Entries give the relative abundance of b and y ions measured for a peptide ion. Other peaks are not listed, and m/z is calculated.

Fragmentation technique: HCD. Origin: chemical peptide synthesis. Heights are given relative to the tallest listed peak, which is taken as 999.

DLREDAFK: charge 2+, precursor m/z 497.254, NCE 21
<pre>
147.113(160) y1
294.181(40) y2
365.218(200) y3
383.198(10) y6++
439.740(999) y7++
480.245(20) y4
514.262(40) b4
629.289(200) b5
700.326(80) b6
847.394(200) b7
</pre>

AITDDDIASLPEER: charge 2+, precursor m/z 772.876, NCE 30
<pre>
175.119(80) y1
185.128(260) b2
286.176(80) b3
304.162(140) y2
401.203(30) b4
433.204(40) y3
516.230(40) b5
530.257(719) y4
631.257(220) b6
643.341(240) y5
730.373(529) y6
744.341(60) b7
801.410(999) y7
815.378(30) b8
914.494(250) y8
1029.521(180) y9
1144.548(160) y10
1259.575(190) y11
1360.623(280) y12
</pre>

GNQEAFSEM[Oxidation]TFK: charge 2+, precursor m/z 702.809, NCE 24
<pre>
147.113(220) y1
172.072(130) b2
300.130(260) b3
429.173(230) b4
500.210(130) b5
542.264(40) y4
617.276(280) y10++
647.278(180) b6
671.307(250) y5
734.310(40) b7
758.339(769) y6
905.407(999) y7
976.444(909) y8
1105.487(629) y9
</pre>

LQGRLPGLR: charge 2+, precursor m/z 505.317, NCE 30
<pre>
175.119(999) y1
221.642(20) y4++
242.150(320) b2
288.203(769) y2
345.224(70) y3
384.746(140) y7++
418.261(30) b8++
442.277(440) y4
448.775(120) y8++
555.361(310) y5
568.357(150) b5
722.431(140) b7
835.515(549) b8
</pre>

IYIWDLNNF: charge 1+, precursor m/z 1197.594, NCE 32
<pre>
277.155(999) b2
280.129(50) y2
390.239(220) b3
394.172(30) y3
507.256(10) y4
576.318(80) b4
691.345(170) b5
804.429(40) b6
</pre>

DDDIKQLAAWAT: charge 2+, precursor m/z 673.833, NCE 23
<pre>
120.066(140) y1
191.103(480) y2
231.061(50) b2
346.088(180) b3
358.167(20) b6++
377.182(310) y3
448.219(110) y4
450.227(60) b8++
459.172(130) b4
485.746(190) b9++
519.256(70) y5
578.785(789) b10++
587.267(20) b5
614.304(609) b11++
632.340(20) y6
715.326(40) b6
760.399(20) y7
828.410(160) b7
888.494(90) y8
899.447(250) b8
970.484(999) b9
1001.578(20) y9
1156.563(320) b10
1227.600(30) b11
</pre>

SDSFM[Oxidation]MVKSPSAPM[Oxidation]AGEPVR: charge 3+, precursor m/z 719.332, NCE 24
<pre>
175.119(12) y1
203.066(12) b2
290.098(24) b3
371.240(37) y3
436.718(999) y8++
472.237(73) y9++
500.283(12) y4
557.304(85) y5
564.279(61) y11++
584.202(24) b5
607.795(37) y12++
628.341(110) y6
642.784(24) b12++
671.843(110) y13++
691.310(24) b13++
715.243(37) b6
721.377(73) y14++
764.828(24) b14++
775.377(49) y7
786.897(97) y15++
814.311(73) b7
860.415(97) y16++
872.429(244) y8
933.949(24) y17++
942.406(12) b8
943.467(12) y9
977.465(37) y18++
1029.438(37) b9
1030.499(24) y10
1127.551(12) y11
1213.523(24) b11
1214.583(24) y12
1284.560(158) b12
</pre>